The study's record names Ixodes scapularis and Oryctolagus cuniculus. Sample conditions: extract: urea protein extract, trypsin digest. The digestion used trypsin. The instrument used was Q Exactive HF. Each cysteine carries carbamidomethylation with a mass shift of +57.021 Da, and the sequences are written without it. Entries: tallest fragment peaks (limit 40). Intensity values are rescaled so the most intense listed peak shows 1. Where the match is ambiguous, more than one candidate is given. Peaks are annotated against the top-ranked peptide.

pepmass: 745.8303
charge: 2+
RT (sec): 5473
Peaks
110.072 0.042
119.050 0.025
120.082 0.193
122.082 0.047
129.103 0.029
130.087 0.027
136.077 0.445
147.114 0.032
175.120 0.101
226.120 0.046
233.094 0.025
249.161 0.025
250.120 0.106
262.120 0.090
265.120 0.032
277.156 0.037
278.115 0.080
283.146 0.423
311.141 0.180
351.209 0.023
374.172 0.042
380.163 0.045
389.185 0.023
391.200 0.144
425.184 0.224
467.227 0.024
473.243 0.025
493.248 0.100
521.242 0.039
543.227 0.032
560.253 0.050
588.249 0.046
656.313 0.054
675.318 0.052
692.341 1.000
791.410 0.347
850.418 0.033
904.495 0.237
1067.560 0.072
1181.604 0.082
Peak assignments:
mz,ion
136.077,imm. Y
120.082,imm. F
110.072,imm. H
850.418,y8-64
147.114,y1
265.120,a2
129.103,y1-18
130.087,y1-17
Sequence: EYFHDM(ox)FGMGIK
Estimated confidence: tentative, 50%
Competing matches: EYFHDMFGM(ox)GIK (speculative, 10%); something else (tentative, 40%)
Observed mass: 1489.646 Da
Apparently also in the isolation window: YFNYLVPQYER, 2+, precursor 746.37. Ions: y1 175.120, b2 311.141, b3 425.184, y3 467.227, b4 588.249, y5 692.341, y6 791.410